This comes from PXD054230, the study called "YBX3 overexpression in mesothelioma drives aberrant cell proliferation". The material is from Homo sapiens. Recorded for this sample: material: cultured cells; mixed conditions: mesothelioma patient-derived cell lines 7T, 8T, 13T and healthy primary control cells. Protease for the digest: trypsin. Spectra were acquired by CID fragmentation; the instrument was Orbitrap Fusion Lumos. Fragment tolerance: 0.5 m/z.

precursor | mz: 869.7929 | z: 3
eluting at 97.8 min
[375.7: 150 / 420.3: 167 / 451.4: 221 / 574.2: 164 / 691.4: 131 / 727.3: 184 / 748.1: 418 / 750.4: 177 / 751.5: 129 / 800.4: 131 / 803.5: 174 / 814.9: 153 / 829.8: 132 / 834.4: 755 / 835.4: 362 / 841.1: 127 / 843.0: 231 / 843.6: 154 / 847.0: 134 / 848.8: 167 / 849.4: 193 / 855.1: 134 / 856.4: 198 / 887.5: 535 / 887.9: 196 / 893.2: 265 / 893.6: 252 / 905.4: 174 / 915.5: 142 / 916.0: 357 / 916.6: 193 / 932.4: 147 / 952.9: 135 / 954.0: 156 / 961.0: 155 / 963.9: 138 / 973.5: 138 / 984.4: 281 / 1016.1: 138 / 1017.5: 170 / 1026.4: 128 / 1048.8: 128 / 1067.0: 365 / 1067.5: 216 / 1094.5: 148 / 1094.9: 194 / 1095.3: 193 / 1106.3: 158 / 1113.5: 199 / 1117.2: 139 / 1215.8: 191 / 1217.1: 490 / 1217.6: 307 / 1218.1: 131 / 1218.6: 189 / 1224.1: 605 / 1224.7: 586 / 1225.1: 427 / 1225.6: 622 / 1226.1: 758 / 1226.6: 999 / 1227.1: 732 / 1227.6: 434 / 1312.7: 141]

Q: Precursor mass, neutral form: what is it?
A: Result 2606.357 Da; calc: (m/z − 1.00728) × 3.

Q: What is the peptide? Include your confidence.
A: (+304.21)-DGSYAWEIK(+304.21)DFLVGQDR (confidence 99%)

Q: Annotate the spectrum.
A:
b1 420.3
y5 574.2
y9++ 691.4
b4 727.3
y10++ 748.1
y11-H2O++ 803.5
b9++ 829.8
y7 834.4
y7 isotope 835.4
b10++ 887.5
y12++ 905.4
b11++ 961.0
b6 984.4
b12++ 1017.5
b13++ 1067.0
y16++ 1094.5
b7 1113.5
b16++ 1217.1
b8 1226.6